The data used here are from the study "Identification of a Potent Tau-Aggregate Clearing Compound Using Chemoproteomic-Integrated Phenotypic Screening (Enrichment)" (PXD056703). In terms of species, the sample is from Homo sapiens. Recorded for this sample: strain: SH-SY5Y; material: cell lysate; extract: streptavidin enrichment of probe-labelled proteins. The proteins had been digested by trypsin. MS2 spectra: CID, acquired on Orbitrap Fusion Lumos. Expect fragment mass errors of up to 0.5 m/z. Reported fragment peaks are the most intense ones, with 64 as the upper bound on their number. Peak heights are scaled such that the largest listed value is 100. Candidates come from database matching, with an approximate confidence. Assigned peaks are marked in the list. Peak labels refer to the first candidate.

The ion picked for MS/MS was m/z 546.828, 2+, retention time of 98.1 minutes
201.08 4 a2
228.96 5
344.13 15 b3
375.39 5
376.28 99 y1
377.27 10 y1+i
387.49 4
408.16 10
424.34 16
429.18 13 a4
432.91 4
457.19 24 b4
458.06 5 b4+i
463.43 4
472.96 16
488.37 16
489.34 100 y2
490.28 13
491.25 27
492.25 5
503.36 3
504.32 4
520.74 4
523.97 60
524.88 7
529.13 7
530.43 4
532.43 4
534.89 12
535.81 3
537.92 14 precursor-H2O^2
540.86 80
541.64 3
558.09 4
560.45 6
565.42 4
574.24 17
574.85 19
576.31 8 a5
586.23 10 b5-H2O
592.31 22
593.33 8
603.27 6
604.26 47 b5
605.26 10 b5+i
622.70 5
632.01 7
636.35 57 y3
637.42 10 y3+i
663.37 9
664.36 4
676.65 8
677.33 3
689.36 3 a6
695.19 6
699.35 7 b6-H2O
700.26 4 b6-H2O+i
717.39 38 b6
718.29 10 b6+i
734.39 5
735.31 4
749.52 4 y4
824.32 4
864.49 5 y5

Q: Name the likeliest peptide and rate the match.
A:
* LDDLFLK(tmt) (confidence 0.99)

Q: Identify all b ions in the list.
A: b3, b4, b5 and b6.

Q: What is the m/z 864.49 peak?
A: The ion y5 accounts for m/z 864.49: the last 5 residues (DLFLK), charge 1+.

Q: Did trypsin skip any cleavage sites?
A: None.